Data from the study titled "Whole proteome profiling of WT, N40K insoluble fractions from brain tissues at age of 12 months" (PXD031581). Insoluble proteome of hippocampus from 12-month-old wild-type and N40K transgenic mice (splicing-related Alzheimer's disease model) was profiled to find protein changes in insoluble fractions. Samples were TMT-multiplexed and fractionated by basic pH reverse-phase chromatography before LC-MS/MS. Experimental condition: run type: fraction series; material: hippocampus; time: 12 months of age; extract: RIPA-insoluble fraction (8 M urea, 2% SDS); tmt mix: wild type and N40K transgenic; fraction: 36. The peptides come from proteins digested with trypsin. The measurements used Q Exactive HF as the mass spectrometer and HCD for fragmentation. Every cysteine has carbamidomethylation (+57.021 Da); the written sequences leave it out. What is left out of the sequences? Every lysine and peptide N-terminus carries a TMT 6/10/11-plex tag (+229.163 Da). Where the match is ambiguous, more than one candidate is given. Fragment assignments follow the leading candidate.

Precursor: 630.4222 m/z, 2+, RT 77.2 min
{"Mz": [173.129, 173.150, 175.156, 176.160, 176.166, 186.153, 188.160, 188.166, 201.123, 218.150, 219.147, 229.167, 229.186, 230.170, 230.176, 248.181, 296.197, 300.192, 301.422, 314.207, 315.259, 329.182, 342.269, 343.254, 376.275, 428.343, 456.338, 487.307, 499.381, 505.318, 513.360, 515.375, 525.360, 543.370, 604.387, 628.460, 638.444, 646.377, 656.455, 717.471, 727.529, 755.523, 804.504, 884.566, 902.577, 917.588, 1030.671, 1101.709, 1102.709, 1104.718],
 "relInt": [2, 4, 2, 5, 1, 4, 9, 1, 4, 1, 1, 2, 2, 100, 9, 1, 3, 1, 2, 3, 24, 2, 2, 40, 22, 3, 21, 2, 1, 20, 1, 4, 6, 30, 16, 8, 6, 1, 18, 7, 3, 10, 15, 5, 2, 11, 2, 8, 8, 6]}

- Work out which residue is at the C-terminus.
  That is lysine (K).

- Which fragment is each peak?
  173.129  int. LS-CO
201.123  int. LS
230.170  intact tag
296.197  int. LSL-H2O
300.192  int. SLV
314.207  int. LSL
315.259  a1
343.254  b1
376.275  y1
428.343  a2
456.338  b2
487.307  y2-H2O
505.318  y2
515.375  a3
525.360  b3-H2O
543.370  b3
604.387  y3
628.460  a4
638.444  b4-H2O
656.455  b4
717.471  y4
727.529  a5
755.523  b5
804.504  y5
884.566  b6
917.588  y6

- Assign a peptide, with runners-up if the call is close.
  LLSLVEK
Probability correct: 90%
Lower-ranked matches: LLSIVEK [5%]
The sequence fits with Ile and with Leu.

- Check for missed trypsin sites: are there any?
  No missed cleavages.

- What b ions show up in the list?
  b1, b2, b3, b4, b5 and b6.

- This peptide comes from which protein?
  Ryanodine receptor 2 (Ryr2, E9Q401), residues 2028 to 2034 (shared; other genes: 1).